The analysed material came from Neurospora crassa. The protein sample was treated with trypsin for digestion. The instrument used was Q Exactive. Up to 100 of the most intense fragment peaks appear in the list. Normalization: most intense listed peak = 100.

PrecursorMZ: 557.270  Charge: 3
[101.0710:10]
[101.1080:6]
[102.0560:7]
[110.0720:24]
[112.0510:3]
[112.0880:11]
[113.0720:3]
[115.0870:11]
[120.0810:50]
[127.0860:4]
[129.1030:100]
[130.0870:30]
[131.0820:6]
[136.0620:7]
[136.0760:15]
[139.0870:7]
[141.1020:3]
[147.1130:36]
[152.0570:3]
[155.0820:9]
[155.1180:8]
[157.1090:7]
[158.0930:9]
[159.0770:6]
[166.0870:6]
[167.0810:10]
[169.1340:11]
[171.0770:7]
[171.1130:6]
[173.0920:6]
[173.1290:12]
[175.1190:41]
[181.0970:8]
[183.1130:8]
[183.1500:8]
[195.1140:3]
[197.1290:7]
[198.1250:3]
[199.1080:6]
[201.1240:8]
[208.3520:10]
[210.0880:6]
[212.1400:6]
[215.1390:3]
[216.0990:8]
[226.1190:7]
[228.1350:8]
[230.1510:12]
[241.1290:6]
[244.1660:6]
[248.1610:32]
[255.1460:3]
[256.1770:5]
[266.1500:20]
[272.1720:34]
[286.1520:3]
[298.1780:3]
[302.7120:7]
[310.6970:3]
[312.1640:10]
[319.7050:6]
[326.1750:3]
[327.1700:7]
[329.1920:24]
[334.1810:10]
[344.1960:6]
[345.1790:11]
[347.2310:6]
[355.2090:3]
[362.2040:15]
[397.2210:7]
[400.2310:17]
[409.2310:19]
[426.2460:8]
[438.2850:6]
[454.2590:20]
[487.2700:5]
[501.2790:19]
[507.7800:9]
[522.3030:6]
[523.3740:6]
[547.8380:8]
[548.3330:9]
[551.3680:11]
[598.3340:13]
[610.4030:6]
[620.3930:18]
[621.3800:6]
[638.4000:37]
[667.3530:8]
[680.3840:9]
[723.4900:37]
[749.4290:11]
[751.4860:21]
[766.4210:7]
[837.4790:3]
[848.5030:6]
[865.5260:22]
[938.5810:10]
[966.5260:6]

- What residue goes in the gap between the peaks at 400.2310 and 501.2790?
  Gap of 101.0480 observed, consistent with residue mass 101.0477 for threonine (T).

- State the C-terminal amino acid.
  Arginine, i.e. R.

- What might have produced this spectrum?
  KSDKFEAVS[Phospho]PTAPGR (probable)

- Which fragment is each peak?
  101.1080 = a1 | 102.0560 = E immonium | 112.0880 = R-NH3 immonium | 120.0810 = F immonium | 157.1090 = y1-H2O | 158.0930 = y1-NH3 | 166.0870 = b3++ | 175.1190 = y1 | 198.1250 = b2-H2O | 199.1080 = b2-NH3 | 312.1640 = y3-NH3 | 329.1920 = y3 | 334.1810 = y7-H3PO4++ | 400.2310 = y4 | 501.2790 = y5 | 598.3340 = y6 | 667.3530 = y7-H3PO4 | 766.4210 = y8-H3PO4

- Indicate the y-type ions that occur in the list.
  y1, y3, y4, y5 and y6.

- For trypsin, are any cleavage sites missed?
  Number missed: 2, directly after K1 and K4.